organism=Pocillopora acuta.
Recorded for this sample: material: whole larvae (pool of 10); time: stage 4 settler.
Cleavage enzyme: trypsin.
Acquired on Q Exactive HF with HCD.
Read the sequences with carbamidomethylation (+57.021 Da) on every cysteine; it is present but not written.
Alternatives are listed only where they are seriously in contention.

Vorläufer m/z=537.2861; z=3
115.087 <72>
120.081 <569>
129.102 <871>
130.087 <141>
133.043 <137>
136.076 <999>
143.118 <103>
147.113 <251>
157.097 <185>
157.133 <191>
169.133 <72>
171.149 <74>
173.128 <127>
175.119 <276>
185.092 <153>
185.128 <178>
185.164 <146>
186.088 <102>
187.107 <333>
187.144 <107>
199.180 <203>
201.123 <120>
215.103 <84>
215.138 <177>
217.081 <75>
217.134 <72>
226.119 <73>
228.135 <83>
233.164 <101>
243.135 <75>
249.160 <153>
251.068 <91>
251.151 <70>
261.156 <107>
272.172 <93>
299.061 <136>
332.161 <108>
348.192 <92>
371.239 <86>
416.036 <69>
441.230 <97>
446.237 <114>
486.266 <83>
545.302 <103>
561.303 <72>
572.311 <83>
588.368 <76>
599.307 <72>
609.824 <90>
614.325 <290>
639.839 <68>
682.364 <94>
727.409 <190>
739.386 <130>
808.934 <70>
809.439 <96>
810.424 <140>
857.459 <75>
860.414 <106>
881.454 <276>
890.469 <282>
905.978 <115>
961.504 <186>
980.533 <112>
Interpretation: SPFLNAVAAGHVEAAR (confidence 99%)
PTMs: none
Elemental formula: C71H112N22O21
Monoisotopic mass: 1608.8372 Da
Mass error: -0.5 ppm
Intensity explained: 23%
Cleavages seen: 10 of 15
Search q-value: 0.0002
Order not fixed by the main ion series: S1-P2, L4-A6, E13-A15
Peak identities:
120.081: imm. F
157.097: a2
175.119: y1
185.092: b2
332.161: b3
441.230: y9++
446.237: y4
545.302: y5
682.364: y6
739.386: y7
810.424: y8
881.454: y9
980.533: y10